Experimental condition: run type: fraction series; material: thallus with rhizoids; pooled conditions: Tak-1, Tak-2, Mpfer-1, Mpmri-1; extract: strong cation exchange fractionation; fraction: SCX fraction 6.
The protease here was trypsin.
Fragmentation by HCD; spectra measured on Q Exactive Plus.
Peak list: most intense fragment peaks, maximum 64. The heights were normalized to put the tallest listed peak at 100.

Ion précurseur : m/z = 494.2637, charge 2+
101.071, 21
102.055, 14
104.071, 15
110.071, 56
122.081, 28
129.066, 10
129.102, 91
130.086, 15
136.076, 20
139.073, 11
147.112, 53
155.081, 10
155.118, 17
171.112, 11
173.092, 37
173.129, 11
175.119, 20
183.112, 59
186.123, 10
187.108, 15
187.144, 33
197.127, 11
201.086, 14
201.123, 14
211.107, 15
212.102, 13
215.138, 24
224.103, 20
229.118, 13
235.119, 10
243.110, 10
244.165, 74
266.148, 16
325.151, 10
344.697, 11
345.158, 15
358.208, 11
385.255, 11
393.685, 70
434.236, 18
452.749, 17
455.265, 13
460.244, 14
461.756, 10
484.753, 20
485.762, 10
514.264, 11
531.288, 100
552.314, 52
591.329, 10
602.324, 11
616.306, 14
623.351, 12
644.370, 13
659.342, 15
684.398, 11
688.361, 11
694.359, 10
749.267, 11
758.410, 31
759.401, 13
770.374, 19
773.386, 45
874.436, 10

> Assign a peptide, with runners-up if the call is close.
LTNGAPGTTR
Estimated confidence: 0.99

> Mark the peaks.
175.119 = y1, 187.144 = a2, 197.127 = b2-H2O, 215.138 = b2, 243.110 = internal-NGA, 266.148 = y5²⁺, 434.236 = y4, 514.264 = y5-NH3, 531.288 = y5, 602.324 = y6, 659.342 = y7, 694.359 = b8-H2O, 773.386 = y8, 874.436 = y9
Probably mixed in: KSSQAGGATAAPPNPK (3+, m/z 494.60): 147.112 = y1, 244.165 = y2, 358.208 = y3, 552.314 = y5, 616.306 = b7, 623.351 = y6